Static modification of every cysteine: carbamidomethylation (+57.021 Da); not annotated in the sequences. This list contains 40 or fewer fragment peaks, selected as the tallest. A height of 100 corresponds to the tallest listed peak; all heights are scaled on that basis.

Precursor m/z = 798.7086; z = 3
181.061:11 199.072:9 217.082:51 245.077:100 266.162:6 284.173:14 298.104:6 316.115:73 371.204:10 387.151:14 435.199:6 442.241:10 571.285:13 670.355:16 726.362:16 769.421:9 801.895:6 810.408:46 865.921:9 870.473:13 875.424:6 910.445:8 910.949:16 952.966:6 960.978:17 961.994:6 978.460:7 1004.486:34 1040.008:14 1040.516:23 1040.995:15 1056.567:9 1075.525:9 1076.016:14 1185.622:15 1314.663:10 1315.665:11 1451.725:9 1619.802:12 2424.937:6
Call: DEAASTAEPAHEESVTVVEASHK (0.99)
Molecular formula: C99H156N28O41 | Theoretical neutral mass: 2393.0983 Da | Precursor error: +2.4 ppm | Bonds covered: 17 of 22 | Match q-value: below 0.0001 | Measured neutral mass: 2393.104 Da | Order not fixed by the main ion series: D1-E2, A7-E8, P9-A10, S14-V15, H22-K23
Ion assignments: 217.082 = a2 | 245.077 = b2 | 266.162 = y2-H2O | 284.173 = y2 | 298.104 = b3-H2O | 316.115 = b3 | 371.204 = y3 | 387.151 = b4 | 435.199 = internal EPAH | 442.241 = y4 | 571.285 = y5 | 670.355 = y6 | 726.362 = y13++ | 769.421 = y7 | 801.895 = y15-NH3++ | 810.408 = y15++ | 865.921 = y16-H2O++ | 870.473 = y8 | 910.445 = y17++ | 910.949 = y17++ isotope | 960.978 = y18++ | 1004.486 = y19++ | 1040.008 = y20++ | 1040.516 = y20++ isotope | 1056.567 = y10 | 1075.525 = y21++ | 1185.622 = y11 | 1314.663 = y12 | 1315.665 = y12 isotope | 1451.725 = y13 | 1619.802 = y15

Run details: Digestion: trypsin. Fragmentation type: HCD.